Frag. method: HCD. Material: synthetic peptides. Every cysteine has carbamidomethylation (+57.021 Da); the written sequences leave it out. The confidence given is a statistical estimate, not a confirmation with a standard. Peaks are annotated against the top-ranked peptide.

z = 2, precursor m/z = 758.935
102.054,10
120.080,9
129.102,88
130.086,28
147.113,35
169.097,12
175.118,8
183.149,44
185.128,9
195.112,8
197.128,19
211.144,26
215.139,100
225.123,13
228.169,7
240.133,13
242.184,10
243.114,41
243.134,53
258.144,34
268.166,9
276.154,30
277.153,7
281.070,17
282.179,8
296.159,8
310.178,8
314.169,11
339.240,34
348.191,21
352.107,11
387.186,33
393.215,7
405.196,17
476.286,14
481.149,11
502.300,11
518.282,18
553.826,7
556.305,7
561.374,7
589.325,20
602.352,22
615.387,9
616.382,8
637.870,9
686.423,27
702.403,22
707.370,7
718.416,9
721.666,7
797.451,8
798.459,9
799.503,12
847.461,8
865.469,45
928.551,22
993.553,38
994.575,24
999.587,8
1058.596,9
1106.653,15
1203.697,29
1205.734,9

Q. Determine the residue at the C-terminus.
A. Lysine, K.

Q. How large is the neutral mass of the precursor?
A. 1515.855 Da = 2 × (m/z − 1.00728).

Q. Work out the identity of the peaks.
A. 147.11 y1+ | 276.15 y2+ | 405.20 y3+ | 518.28 y4+ | 589.33 y5+ | 702.40 y6+ | 865.47 y7+ | 993.55 y8+ | 1106.65 y9+ | 553.83 y9++ | 1203.70 y10+ | 602.35 y10++ | 637.87 y11++ | 243.13 b2+ | 314.17 b3+ | 928.55 b8+ | 999.59 b9+ | 129.10 y1-H2O+ | 130.09 y1-NH3+ | 258.14 y2-H2O+ | 387.19 y3-H2O+ | 847.46 y7-H2O+ | 225.12 b2-H2O+ | 296.16 b3-H2O+ | 393.22 b4-H2O+ | 797.45 b7-H2O+ | 102.05 a1+ | 215.14 a2+ | 169.10 int(AP) | 183.15 int(PL-CO) | 185.13 int(LA) | 211.14 int(PL) | 242.18 int(LK) | 277.15 int(YL) | 282.18 int(LAP) | 339.24 int(PLK) | 348.19 int(YLA) | 476.29 int(KYLA) | 502.30 int(PLKY) | 615.39 int(PLKYL) | 686.42 int(PLKYLA)

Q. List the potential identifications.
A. ELAPLKYLALEEK (0.99)

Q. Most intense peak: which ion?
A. m/z 215.139 represents a2+, namely the first 2 residues (EL), charge 1+, minus CO.

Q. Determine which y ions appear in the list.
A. y1, y2, y3, y4, y5, y6, y7, y8, y9, y10 and y11.

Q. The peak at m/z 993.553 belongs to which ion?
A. What appears at m/z 993.553 is y8+, namely the last 8 residues (KYLALEEK), charge 1+.

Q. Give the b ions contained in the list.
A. b2, b3, b8 and b9.